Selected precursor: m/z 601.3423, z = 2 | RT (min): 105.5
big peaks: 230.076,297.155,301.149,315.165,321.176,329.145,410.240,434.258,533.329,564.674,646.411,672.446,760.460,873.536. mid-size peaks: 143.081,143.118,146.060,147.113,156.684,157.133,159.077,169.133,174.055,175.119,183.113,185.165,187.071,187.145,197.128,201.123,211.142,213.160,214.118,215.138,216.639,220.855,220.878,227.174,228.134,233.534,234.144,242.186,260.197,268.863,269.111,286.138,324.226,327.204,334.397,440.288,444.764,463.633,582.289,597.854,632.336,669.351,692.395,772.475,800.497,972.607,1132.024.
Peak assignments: 147.113 (y1 +K), 234.144 (y2 +S), 321.176 (y3 +S), 434.258 (y4 +L), 533.329 (y5 +V), 646.411 (y6 +L), 760.460 (y7 +N), 873.536 (y8 +L), 972.607 (y9 +V), 230.076 (b2 +[Carbamyl]-GE), 329.145 (b3 +V), 669.351 (b6 +LNL), 301.149 (a3), 183.113 (int(LS-H2O)), 185.165 (int(VL-CO)), 201.123 (int(LS)), 213.160 (int(VL)), 228.134 (int(LN)), 327.204 (int(VLN)), 440.288 (int(VLNL))
Call: [Carbamyl]-GEVLNLVLSSK
Reliability: 99%
Chemical formula: C52H92N14O18; Calculated mass: 1200.6714 Da; Precursor error: -1.1 ppm; Matched intensity: 57%; Source protein: DnaJ homolog subfamily C member 17 (DNAJC17, Q9NVM6); Taxon: Homo sapiens; Precursor neutral mass: 1200.670 Da; Order not shown by the fragments: G1-E2

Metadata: Sampled organism(s): Homo sapiens. Sample details: strain: NB4; material: cells; medium: RPMI-1640; method: label-free nanoLC-MS/MS, Q Exactive, Top10 HCD. Fragmentation was done with HCD.